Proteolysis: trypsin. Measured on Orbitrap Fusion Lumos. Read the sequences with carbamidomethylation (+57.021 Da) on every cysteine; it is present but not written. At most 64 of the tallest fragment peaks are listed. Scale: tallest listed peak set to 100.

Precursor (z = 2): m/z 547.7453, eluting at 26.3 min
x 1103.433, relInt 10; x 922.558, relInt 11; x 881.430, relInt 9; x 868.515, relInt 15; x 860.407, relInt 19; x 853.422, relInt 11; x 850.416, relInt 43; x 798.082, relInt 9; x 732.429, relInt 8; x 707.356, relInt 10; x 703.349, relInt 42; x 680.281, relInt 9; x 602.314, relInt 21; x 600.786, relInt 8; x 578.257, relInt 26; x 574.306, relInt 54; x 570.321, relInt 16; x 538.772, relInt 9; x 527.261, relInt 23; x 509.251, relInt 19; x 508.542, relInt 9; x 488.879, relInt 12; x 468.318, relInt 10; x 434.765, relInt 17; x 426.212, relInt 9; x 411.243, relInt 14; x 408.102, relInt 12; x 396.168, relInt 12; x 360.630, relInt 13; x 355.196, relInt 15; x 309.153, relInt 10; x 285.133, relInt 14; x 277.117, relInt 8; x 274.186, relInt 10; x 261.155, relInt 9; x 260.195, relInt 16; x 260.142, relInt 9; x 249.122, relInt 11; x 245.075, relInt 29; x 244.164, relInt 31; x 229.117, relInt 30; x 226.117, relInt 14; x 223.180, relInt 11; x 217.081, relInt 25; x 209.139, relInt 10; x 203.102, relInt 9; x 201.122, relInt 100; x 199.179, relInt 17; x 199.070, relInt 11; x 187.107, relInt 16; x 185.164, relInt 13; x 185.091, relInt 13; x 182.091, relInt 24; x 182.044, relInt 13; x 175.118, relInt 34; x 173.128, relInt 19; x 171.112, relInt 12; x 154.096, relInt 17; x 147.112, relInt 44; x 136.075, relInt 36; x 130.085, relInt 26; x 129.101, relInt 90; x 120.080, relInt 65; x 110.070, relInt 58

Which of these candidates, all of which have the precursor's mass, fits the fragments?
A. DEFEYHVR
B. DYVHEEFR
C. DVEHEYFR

Final answer: A, DEFEYHVR. The matched b and y ions number 7 for A, 1 for B and 1 for C.

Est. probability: 99%
Labelled peaks: 120.08 is imm(F) | 110.07 is imm(H) | 574.31 is y4 | 850.42 is y6 | 703.35 is y5 | 136.08 is imm(Y) | 175.12 is y1 | 245.08 is b2 | 217.08 is a2 | 411.24 is y3 | 274.19 is y2